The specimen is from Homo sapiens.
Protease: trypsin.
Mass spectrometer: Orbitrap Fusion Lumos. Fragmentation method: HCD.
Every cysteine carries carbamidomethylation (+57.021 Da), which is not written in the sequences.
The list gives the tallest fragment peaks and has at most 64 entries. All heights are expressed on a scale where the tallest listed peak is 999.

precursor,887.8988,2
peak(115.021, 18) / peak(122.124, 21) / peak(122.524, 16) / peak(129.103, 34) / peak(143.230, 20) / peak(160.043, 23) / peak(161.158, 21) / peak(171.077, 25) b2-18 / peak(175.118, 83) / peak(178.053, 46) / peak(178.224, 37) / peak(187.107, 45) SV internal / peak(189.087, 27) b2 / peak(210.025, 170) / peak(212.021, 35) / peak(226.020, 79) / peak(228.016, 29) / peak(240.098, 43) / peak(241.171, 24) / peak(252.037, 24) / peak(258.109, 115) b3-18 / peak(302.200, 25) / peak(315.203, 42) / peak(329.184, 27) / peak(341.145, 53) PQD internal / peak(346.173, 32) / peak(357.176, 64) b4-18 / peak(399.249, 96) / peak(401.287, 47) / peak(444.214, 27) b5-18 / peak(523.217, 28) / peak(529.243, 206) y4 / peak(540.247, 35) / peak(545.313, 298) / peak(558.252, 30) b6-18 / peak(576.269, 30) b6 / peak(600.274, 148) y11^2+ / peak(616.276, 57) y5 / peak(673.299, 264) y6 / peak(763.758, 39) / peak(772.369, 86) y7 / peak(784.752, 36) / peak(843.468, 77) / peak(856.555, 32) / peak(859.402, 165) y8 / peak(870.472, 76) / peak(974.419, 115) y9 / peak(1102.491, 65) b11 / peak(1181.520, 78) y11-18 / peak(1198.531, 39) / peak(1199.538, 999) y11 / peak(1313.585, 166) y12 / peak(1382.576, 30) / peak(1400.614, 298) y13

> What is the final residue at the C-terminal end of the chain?
R = arginine.

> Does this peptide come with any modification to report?
Yes. To be listed: a heavy SILAC label on R17.

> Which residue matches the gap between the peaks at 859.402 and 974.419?
Measured gap 115.017 versus residue mass 115.027: a match to aspartate (D).

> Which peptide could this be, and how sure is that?
TSSVSNPQDSVGSPCSR(+10)
Reliability: almost certain

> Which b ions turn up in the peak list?
b2, b6 and b11.

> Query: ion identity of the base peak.
mz=1199.538; ion=y11; description=the last 11 residues (PQDSVGSPCSR), charge 1+